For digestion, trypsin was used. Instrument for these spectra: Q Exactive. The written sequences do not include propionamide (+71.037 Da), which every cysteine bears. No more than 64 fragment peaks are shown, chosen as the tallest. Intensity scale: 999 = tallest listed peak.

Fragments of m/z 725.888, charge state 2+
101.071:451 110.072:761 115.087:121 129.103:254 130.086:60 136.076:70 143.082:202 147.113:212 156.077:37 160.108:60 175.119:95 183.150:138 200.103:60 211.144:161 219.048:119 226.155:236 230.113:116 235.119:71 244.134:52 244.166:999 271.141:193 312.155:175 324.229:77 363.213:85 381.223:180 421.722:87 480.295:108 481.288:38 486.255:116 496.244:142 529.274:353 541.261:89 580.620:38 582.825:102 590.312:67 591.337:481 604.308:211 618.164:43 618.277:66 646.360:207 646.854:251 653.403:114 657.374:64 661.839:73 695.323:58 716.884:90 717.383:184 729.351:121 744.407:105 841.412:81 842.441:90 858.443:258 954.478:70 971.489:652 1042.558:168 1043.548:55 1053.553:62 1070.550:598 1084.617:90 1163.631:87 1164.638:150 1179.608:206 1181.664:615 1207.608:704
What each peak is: {"147.113": "y1", "244.166": "y2", "381.223": "y3", "480.295": "y4", "729.351": "b6", "842.441": "b7", "421.722": "b7++", "971.489": "b8", "1070.550": "b9", "1207.608": "b10", "604.308": "b10++", "129.103": "y1-H2O", "130.086": "y1-NH3", "226.155": "y2-H2O", "363.213": "y3-H2O", "1042.558": "a9", "1179.608": "a10", "716.884": "parent-H2O++", "235.119": "internal HP", "101.071": "Q immonium", "110.072": "H immonium"}
First choice: REESQVIEVHPK (prob. 0.99)
Calculated monoisotopic mass: 1449.7576 Da
Cleavages seen: 6 of 11
Observed mass: 1449.761 Da